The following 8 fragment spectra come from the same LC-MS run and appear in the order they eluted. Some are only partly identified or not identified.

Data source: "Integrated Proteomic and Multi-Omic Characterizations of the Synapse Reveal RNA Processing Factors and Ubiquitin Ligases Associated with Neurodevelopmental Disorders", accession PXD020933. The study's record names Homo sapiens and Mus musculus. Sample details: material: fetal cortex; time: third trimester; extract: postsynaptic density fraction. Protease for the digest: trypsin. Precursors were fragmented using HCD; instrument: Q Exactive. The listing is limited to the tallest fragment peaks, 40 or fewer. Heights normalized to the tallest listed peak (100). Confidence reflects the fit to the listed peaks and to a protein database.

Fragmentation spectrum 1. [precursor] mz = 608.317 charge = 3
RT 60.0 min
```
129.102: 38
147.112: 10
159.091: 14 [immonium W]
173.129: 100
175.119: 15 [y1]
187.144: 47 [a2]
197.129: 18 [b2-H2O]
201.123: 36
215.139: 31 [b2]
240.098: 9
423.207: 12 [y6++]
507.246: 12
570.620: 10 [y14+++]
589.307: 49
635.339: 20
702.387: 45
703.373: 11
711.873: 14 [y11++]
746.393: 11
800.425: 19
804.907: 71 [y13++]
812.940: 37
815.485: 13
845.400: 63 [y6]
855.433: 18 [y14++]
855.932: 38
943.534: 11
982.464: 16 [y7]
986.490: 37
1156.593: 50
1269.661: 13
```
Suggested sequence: ITADQALKHPWVC(+57.02)QR
Est. probability: 90%
Backbone bonds with an ion: 6 of 14; Observed mass: 1821.929 Da
Likely interfering peptide: TVAANVIGIGEPSRPSEK (3+), giving 147.112 [y1], 201.123 [b2], 703.373 [y6], 800.425 [y7], 986.490 [y9], 1156.593 [y11]

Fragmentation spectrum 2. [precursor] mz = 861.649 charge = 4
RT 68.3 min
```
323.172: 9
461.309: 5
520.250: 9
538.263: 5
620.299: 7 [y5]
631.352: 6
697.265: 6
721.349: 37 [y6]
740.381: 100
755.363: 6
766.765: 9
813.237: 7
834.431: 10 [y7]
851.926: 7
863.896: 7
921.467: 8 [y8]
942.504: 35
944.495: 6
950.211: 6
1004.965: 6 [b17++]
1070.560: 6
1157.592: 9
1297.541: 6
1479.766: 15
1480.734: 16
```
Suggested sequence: TEVTKTDETFENLPKDC(+57.02)PSQDSSITTQTDR
Est. probability: 60%
Observed mass: 3442.567 Da

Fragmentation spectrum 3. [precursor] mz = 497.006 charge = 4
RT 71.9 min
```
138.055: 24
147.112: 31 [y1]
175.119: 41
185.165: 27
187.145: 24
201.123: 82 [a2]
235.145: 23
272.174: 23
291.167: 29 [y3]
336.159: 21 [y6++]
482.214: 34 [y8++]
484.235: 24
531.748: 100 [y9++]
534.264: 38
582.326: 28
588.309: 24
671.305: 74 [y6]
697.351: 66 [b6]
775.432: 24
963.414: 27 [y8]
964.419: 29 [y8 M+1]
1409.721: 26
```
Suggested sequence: DIKPENLLVYEHQDGSK
Est. probability: 90%
Backbone bonds with an ion: 6 of 16; Observed mass: 1983.995 Da

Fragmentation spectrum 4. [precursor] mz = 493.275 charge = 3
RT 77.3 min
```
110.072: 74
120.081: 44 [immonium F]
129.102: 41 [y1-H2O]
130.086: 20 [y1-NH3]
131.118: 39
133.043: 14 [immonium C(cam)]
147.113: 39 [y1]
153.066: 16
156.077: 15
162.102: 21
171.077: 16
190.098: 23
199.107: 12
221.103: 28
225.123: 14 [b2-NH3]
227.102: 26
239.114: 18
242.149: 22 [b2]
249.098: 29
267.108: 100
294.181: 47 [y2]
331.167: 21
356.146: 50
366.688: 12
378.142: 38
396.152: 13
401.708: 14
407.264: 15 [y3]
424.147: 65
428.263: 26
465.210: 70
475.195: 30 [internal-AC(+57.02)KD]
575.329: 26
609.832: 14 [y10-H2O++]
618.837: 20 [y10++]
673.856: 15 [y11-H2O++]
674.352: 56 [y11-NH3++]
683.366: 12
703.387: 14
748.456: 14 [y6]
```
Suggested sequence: LQEAC(+57.02)KDILLFK
Est. probability: 90%
Backbone bonds with an ion: 5 of 11; Observed mass: 1476.803 Da

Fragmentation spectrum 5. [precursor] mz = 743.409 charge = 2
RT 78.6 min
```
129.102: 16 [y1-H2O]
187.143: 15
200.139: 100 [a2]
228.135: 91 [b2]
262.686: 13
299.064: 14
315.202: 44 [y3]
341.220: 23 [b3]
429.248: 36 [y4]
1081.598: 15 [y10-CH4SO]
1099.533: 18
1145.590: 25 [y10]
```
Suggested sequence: NLINQM(+15.99)LTINPAK
Est. probability: 90%
Backbone bonds with an ion: 4 of 12; Observed mass: 1484.803 Da

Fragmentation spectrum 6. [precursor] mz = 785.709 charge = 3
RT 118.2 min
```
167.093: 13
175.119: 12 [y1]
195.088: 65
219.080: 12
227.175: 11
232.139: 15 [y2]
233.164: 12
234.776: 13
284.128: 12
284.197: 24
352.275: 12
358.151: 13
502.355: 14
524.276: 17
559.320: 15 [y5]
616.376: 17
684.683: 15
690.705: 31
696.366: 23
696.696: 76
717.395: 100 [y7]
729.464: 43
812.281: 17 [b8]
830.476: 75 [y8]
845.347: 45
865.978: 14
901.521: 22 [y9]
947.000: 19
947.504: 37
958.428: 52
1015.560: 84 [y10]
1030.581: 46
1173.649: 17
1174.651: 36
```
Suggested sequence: TMM(+15.99)AC(+57.02)GGSIQTSVNALSADVLGR
Est. probability: 55%
Other candidates: TM(+15.99)MAC(+57.02)GGSIQTSVNALSADVLGR (confidence 35%)
From protein: T-complex protein 1 subunit eta (CCT7, Q99832); Observed mass: 2354.105 Da

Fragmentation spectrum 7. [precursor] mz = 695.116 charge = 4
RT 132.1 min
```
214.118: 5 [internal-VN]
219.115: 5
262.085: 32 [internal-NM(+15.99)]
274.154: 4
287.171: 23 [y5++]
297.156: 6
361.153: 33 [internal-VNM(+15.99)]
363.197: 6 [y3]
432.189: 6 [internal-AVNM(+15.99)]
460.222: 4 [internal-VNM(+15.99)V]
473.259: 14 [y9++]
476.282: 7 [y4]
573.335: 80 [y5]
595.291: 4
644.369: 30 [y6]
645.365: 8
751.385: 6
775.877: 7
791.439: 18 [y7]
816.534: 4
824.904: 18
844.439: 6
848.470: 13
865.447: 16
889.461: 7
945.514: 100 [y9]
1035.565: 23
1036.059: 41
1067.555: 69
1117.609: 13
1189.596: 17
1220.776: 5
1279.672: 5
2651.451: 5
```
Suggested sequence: LAVNM(+15.99)VPFPRLHFFM(+15.99)PGFAPLTSR
Est. probability: 90%
Backbone bonds with an ion: 6 of 23; Observed mass: 2776.435 Da

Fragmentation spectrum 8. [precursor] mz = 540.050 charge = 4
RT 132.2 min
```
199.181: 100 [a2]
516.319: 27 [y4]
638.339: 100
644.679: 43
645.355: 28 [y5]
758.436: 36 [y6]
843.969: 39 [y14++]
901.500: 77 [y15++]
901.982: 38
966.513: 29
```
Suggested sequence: LLEDSVSRLEKEIEVLER
Est. probability: 90%
Backbone bonds with an ion: 5 of 17; From protein: Paralemmin-1 (PALM, O75781); Observed mass: 2156.171 Da